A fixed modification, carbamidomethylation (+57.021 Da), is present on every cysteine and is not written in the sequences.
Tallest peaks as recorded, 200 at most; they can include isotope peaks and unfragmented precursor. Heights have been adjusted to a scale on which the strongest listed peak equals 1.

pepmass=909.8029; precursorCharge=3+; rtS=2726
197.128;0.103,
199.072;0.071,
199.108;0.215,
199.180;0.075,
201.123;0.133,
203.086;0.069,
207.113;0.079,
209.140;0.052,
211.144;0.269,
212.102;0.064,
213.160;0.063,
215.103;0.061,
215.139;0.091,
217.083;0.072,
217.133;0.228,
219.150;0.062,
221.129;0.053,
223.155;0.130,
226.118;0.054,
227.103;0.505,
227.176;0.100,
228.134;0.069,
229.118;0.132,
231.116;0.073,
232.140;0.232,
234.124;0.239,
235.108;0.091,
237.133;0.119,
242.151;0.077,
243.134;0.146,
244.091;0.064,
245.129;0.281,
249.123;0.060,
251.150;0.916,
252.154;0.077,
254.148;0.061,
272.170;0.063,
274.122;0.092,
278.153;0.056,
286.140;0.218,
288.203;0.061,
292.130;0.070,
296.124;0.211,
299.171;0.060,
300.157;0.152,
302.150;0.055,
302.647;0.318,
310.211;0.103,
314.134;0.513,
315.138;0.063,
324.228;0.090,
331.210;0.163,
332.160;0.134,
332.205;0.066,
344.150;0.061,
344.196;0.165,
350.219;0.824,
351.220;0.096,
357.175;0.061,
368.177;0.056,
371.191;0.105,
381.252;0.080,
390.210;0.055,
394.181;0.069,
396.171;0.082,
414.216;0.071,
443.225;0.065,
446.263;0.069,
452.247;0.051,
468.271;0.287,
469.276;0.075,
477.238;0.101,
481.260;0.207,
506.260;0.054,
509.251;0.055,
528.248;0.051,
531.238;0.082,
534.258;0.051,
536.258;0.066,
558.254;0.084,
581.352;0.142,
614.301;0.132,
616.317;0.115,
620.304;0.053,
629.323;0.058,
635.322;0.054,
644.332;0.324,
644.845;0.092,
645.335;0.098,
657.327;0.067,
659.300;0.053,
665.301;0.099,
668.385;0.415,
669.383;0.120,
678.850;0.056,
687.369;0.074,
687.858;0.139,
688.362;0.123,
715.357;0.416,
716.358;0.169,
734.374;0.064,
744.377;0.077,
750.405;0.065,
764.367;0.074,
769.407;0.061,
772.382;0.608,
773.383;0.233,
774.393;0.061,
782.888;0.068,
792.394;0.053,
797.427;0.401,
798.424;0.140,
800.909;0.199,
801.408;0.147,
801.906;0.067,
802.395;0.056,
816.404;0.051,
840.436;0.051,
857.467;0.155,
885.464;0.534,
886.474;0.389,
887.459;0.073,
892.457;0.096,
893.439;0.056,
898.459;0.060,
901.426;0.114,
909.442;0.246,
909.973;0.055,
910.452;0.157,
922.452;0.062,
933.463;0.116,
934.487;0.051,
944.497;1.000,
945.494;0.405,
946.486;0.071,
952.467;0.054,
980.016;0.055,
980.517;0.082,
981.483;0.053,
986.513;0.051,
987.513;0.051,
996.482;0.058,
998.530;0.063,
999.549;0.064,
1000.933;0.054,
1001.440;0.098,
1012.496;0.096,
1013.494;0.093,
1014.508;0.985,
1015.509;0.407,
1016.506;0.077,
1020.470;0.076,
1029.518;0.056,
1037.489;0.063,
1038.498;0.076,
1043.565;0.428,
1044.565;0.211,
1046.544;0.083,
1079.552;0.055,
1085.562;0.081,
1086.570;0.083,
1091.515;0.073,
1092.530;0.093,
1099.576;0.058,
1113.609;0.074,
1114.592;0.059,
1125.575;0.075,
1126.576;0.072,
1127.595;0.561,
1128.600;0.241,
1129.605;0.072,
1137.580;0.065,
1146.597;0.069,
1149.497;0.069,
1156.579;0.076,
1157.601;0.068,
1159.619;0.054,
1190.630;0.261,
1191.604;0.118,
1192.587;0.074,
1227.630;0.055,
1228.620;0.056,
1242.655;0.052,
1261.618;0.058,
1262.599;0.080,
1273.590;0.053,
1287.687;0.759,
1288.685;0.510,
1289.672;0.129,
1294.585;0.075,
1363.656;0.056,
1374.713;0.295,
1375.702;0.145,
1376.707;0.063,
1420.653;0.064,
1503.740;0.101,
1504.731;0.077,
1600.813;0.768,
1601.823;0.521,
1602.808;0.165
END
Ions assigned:
232.140  y2 +GR
331.210  y3 +V
468.271  y4 +H
581.352  y5 +L
668.385  y6 +S
797.427  y7 +E
944.497  y8 +F
1043.565  y9 +V
1190.630  y10 +F
1287.687  y11 +P
1374.713  y12 +S
687.858  y12++
1600.813  y14 +PE
800.909  y14++
251.150  b2 +IH
350.219  b3 +V
481.260  b4 +M
715.357  b6 +YA
772.382  b7 +G
885.464  b8 +I
1014.508  b9 +E
1127.595  b10 +I
892.457  b16++
390.210  y7-H2O++
678.850  y12-H2O++
792.394  y14-NH3++
332.205  b3-H2O
223.155  a2
687.369  a6
857.467  a8
986.513  a9
199.072  int(ES-H2O)
199.108  int(PE-CO)
201.123  int(SL)
207.113  int(YA-CO)
209.140  int(HV-CO)
211.144  int(IP)
215.139  int(IE-CO)
217.083  int(ES)
217.133  int(PF-CO)
227.103  int(PE)
231.116  int(VM)
235.108  int(YA)
237.133  int(HV)
242.151  int(AGI)
243.134  int(IE)
245.129  int(PF)
292.130  int(YAG)
296.124  int(PES-H2O)
300.157  int(GIE)
314.134  int(PES)
332.160  int(SPF)
344.196  int(PFV)
368.177  int(HVM)
371.191  int(AGIE)
394.181  int(VMY)
477.238  int(FESL)
531.238  int(HVMY)
558.254  int(PESPF)
620.304  int(PFVFE)
657.327  int(PESPFV)
252.154  b2 isotope
315.138  int(PES) isotope
351.220  b3 isotope
469.276  y4 isotope
669.383  y6 isotope
688.362  y12++ isotope
716.358  b6 isotope
773.383  b7 isotope
774.393  b7 2nd isotope
798.424  y7 isotope
801.408  y14++ isotope
801.906  y14++ 2nd isotope
886.474  b8 isotope
945.494  y8 isotope
987.513  a9 isotope
1015.509  b9 isotope
1016.506  b9 2nd isotope
1044.565  y9 isotope
1128.600  b10 isotope
1129.605  b10 2nd isotope
1288.685  y11 isotope
1601.823  y14 isotope
Candidate peptides: {"IHVMYAGIEIPESPFVFESLHVGR": "99%"}
Modified residues: none | Calculated mass: 2726.3890 Da | Explained intensity: 67% | Bonds covered: 19 of 23 | Protein match: Filamin (EmuJ_000859700, A0A068YFL8) | Neutral mass: 2726.387 Da

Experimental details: The sample comes from Echinococcus multilocularis. Sample details: material: metacestode vesicle tissue; method: nanoLC C18, Q Exactive, data-dependent label-free. Digestion enzyme: trypsin. MS2 fragmentation method: HCD.